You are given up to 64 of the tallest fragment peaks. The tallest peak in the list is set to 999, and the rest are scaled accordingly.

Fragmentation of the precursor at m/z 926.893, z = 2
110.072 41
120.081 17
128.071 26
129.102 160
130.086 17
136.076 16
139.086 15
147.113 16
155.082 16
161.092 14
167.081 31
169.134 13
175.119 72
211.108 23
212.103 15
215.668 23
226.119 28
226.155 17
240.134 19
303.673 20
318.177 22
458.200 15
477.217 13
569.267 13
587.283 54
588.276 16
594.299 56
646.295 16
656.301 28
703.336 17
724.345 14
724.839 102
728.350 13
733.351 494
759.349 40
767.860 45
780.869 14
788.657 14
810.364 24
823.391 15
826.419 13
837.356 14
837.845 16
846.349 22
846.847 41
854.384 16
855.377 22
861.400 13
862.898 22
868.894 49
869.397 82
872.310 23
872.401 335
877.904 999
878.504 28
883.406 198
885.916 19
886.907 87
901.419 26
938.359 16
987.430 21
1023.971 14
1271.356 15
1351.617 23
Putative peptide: unknown

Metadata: Sample organism: Homo sapiens. Measurements were performed with Q Exactive HF as the instrument.